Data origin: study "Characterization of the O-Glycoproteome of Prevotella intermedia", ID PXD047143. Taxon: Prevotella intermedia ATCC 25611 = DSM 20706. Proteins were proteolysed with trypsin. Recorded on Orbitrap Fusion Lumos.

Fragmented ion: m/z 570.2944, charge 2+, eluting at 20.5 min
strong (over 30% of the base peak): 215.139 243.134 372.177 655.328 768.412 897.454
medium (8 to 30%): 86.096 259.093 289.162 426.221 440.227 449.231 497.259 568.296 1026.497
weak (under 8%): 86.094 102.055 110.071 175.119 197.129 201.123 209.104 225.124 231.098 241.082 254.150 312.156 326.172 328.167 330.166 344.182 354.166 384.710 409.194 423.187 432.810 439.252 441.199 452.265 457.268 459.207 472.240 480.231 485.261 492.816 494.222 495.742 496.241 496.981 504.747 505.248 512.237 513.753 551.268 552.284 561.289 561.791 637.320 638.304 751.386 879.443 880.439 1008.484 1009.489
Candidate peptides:
  LEELSAAHNR 99%
Mods: none | Formula: C47H78N16O17 | Calculated monoisotopic mass: 1138.5731 Da | Intensity explained: 94% | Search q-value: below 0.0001 | Precursor neutral mass: 1138.574 Da | Stretches of unproven order: none
Matched peaks: 655.328: y6, 243.134: b2, 215.139: a2, 897.454: y8, 372.177: b3, 768.412: y7, 568.296: y5, 497.259: y4, 86.096: imm(L/I), 426.221: y3, 1026.497: y9, 259.093: int. EE, 440.227: y8-18^2, 289.162: y2, 449.231: y8^2, 505.248: y9-18^2 isotope, 513.753: y9^2, 880.439: y8-18 isotope, 879.443: y8-18, 384.710: y7^2, 504.747: y9-18^2, 638.304: y6-17, 175.119: y1, 328.167: y6^2, 102.055: imm(E), 354.166: b3-18, 312.156: int. ELS-18, 485.261: b4, 409.194: y3-17, 225.124: b2-18, 241.082: int. EE-18, 1008.484: y9-18, 344.182: a3, 637.320: y6-18, 480.231: y4-17, 561.791: prec-18^2 isotope, 751.386: y7-17, 110.071: imm(H), 457.268: a4, 231.098: int. EE-28, 551.268: y5-17, 201.123: int. LS, 561.289: prec-18^2, 209.104: int. AH, 459.207: int. EELS, 330.166: int. ELS